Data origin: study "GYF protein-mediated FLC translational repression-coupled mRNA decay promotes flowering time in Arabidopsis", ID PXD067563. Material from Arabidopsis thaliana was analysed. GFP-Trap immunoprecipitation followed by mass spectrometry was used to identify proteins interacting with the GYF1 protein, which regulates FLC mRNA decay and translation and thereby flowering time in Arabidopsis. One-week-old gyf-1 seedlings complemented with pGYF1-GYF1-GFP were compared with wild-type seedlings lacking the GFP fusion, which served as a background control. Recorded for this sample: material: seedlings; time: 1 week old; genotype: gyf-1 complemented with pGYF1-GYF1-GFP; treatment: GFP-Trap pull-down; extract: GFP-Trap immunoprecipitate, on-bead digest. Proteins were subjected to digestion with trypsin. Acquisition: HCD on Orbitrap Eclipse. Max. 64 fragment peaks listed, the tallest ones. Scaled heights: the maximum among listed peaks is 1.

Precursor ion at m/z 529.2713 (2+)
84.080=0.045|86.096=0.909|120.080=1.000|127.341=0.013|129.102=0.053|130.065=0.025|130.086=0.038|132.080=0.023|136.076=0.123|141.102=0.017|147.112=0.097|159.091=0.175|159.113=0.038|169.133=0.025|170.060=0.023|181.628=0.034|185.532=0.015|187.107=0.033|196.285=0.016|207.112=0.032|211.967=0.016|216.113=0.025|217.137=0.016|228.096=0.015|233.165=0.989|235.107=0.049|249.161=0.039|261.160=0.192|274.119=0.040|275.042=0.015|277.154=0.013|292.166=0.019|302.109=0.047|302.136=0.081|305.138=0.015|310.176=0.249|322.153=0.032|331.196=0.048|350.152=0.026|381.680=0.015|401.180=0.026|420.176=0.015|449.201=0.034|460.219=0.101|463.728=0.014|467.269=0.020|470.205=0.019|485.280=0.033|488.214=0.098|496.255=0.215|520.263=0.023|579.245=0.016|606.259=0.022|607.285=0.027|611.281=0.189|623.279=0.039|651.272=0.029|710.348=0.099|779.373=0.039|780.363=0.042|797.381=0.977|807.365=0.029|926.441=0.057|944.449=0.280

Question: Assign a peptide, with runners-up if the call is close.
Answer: {"LFSVDWYK": "very high, 99%"}

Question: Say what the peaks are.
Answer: 84.080: immonium K-NH3, 86.096: immonium L/I, 120.080: immonium F, 129.102: y1-H2O, 130.086: y1-NH3, 136.076: immonium Y, 147.112: y1, 159.091: immonium W, 159.113: internal SV-CO, 187.107: internal SV, 207.112: internal FS-CO, 233.165: a2, 235.107: internal FS, 261.160: b2, 292.166: y2-H2O, 302.136: internal SVD, 310.176: y2, 401.180: internal VDW, 449.201: internal FSVD, 463.728: y7-H2O²⁺, 488.214: internal SVDW, 496.255: y3, 520.263: p-H2O²⁺, 611.281: y4, 710.348: y5, 779.373: y6-H2O, 797.381: y6, 926.441: y7-H2O, 944.449: y7